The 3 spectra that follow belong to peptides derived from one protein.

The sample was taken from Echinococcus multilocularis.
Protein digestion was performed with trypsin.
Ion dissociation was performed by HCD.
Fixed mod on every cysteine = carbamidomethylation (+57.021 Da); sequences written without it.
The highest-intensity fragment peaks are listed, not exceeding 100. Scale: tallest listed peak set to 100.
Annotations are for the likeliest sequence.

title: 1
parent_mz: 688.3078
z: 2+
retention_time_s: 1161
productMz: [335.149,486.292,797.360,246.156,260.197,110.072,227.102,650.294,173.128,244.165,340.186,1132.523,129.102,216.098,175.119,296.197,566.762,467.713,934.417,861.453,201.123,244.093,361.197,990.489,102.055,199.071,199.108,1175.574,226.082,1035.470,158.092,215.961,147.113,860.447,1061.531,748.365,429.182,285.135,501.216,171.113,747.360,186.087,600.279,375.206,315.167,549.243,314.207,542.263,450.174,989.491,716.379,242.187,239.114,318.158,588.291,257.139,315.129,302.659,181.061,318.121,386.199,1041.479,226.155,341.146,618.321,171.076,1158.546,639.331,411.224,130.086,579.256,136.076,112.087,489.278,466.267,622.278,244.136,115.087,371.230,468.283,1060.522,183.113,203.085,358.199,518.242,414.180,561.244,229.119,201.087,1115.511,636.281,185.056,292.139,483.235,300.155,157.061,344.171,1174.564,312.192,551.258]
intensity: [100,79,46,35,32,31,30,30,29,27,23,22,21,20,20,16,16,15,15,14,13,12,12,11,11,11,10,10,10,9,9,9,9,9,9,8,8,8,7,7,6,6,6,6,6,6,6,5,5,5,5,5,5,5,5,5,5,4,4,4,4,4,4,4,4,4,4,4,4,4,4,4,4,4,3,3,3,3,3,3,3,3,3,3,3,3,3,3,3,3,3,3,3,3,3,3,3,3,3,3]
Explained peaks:
102.055  Imm-E
110.072  Imm-H
112.087  Imm-R-NH3
158.092  y1-NH3
175.119  y1
216.098  a2
226.082  b2-H2O
244.093  b2
318.121  y2-NH3
335.149  y2
341.146  b3
450.174  y3
467.713  y7^2
483.235  int PTHF
518.242  y8^2
549.243  y4
551.258  a5
561.244  b5-H2O
566.762  y9^2
579.256  b5
622.278  y10-H2O^2
650.294  y5
797.360  y6
934.417  y7
1035.470  y8
1041.479  b9
1115.511  y9-NH3
1132.523  y9
Hits:
1. NEPTHFTVDCR 99%

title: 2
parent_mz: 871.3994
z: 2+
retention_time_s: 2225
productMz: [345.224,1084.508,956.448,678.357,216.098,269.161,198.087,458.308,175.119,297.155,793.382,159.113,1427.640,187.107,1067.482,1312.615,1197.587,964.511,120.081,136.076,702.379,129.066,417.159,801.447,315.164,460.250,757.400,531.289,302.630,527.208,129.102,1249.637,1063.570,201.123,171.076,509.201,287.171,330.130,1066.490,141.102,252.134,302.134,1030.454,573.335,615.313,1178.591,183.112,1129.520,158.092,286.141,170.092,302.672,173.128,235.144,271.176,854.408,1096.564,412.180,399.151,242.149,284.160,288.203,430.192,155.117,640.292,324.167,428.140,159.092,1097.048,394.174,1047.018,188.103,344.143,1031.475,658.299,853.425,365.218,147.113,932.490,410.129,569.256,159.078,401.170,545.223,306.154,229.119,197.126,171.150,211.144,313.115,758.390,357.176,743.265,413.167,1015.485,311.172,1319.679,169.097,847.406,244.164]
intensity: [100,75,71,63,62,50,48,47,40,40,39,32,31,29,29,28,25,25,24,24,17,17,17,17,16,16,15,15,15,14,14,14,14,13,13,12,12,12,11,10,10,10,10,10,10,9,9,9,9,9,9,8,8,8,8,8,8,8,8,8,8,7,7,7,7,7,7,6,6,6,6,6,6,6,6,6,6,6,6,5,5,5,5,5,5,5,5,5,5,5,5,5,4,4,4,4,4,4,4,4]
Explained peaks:
120.081  Imm-F
129.066  b2
136.076  Imm-Y
158.092  y1-NH3
159.078  int AS
159.113  int SV-CO
169.097  int SV-H2O
175.119  y1
187.107  int SV
188.103  a3
198.087  b3-H2O
201.123  int DI-CO
216.098  b3
229.119  int DI
242.149  int IQ
271.176  y2-NH3
286.141  int DGL
287.171  a4
288.203  y2
297.155  b4-H2O
302.134  int SVD
315.164  b4
330.130  int VDD
344.143  int DDI
345.224  y3
357.176  int DIQ
412.180  b5-H2O
417.159  int SVDD
430.192  b5
460.250  y4
527.208  b6-H2O
531.289  y5
545.223  b6
640.292  b7-H2O
658.299  b7
678.357  y6
793.382  y7
956.448  y8
1066.490  y9-H2O
1067.482  y9-NH3
1084.508  y9
1197.587  y10
1312.615  y11
1427.640  y12
Hits:
1. GASVDDIQYDFADGLR 90%

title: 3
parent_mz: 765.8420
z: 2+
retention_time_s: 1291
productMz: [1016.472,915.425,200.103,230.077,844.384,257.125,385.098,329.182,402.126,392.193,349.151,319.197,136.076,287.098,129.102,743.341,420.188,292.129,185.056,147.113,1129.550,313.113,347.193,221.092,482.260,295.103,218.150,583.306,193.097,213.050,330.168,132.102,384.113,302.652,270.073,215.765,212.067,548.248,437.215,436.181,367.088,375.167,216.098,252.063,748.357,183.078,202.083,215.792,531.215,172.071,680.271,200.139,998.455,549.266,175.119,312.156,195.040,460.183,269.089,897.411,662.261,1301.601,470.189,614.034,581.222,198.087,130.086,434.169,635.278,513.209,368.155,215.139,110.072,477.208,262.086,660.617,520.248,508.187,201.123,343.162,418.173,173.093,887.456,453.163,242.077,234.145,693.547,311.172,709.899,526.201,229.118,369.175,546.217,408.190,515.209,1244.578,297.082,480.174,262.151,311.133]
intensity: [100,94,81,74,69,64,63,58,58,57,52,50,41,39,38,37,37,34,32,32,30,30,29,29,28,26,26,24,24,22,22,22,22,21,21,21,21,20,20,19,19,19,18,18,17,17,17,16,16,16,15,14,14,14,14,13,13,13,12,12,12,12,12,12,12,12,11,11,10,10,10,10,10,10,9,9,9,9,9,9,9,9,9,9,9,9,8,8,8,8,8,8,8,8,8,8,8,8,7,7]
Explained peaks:
129.102  y1-H2O
130.086  y1-NH3
136.076  Imm-Y
147.113  y1
172.071  int NG
173.093  int TA
200.139  y2-H2O
201.123  y2-NH3
202.083  a2
212.067  b2-H2O
213.050  b2-NH3
215.139  int LT
218.150  y2
229.118  int DL
230.077  b2
262.086  int TC
269.089  b3-H2O
270.073  b3-NH3
287.098  b3
312.156  int DLT-H2O
319.197  y3
330.168  int DLT
384.113  b4-H2O
385.098  b4-NH3
402.126  b4
434.169  int TATC
482.260  y4
515.209  b5
583.306  y5
743.341  y6
844.384  y7
897.411  y8-H2O
915.425  y8
998.455  y9-H2O
1016.472  y9
1129.550  y10
1244.578  y11
1301.601  y12
Hits:
1. DNGDLTATCTYTAK 99%

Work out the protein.
Filamin (EmuJ_000716400, A0A068YBP2).